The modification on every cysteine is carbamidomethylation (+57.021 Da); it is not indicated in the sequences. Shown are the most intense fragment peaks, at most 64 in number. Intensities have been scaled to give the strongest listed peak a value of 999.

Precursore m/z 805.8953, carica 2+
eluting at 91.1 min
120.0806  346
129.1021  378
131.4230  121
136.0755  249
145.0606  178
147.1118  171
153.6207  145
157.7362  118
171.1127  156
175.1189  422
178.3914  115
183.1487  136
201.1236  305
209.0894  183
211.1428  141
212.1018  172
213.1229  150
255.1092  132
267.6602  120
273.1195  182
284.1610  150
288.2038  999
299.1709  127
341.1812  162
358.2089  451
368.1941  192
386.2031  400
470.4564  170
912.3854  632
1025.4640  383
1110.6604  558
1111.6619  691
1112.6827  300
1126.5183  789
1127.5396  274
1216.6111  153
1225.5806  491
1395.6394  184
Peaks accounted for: y_1 +R (175.12), y_2 +I (288.20), y_7 (912.39), y_8 +L (1025.46), y_9 +T (1126.52), y_10 +V (1225.58), b_2 +SG (145.06), b_4 +AG (273.12), b_5 +L (386.20), b_4-H2O (255.11), b_5-H2O (368.19), a_5 (358.21), GL internal (171.11), VT internal (201.12), GAGL internal (299.17), immonium Y (136.08)
Top hit: SGAGLVTLGCYEDIR (high)
Modified residues: only the fixed ones
Precursor error: -0.6 ppm
Share of listed intensity explained: 55%
Backbone bonds with an ion: 8 of 14
Order not shown by the fragments: S1-G2, A3-G4, G9-D13

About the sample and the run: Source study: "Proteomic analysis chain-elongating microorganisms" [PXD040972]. Sample details: organism: Clostridium kluyveri-dominated enrichment culture; material: cell pellet; medium: mineral medium. Peptides were generated by digestion with trypsin. The mass spectrometer used was Q Exactive, with HCD as the fragmentation method.